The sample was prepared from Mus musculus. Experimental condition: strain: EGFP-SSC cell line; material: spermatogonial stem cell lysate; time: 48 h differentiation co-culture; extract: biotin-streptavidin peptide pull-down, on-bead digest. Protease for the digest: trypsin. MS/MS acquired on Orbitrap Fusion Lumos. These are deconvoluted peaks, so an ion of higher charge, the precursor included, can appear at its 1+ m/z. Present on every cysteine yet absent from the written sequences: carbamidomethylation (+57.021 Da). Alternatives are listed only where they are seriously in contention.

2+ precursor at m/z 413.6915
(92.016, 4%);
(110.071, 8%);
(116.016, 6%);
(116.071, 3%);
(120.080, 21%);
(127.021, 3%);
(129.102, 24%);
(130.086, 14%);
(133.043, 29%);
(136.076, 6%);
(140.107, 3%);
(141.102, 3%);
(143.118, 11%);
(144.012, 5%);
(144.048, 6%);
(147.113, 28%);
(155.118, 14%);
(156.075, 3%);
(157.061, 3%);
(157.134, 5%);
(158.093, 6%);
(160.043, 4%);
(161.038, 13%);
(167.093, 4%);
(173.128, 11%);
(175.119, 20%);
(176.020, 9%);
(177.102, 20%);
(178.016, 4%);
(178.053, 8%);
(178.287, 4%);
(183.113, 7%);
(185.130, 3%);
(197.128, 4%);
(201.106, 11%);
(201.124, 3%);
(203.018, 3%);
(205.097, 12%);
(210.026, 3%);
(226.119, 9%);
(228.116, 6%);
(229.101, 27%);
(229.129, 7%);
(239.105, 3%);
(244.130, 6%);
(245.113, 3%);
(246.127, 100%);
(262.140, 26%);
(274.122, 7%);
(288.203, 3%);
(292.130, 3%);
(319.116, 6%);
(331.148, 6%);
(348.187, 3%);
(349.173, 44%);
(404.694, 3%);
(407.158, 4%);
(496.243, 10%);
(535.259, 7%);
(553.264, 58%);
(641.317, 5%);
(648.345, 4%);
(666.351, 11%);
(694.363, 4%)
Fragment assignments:
147.113 y1
262.140 y2
349.173 y3
496.243 y4
553.264 y5
666.351 y6
274.122 b2
331.148 b3
129.102 y1-H2O
130.086 y1-NH3
244.130 y2-H2O
245.113 y2-NH3
535.259 y5-H2O
648.345 y6-H2O
133.043 a1
246.127 a2
404.694 p-H2O 2+
177.102 internal-GF-CO
205.097 internal-GF
292.130 internal-GFS
407.158 internal-GFSD
120.080 Imm-F
Likeliest peptide: CLGFSDK
Conf.: 0.99
PTMs: only the fixed ones; Elemental formula: C35H55N9O12S; Monoisotopic mass: 825.3691 Da; Precursor error: -0.8 ppm; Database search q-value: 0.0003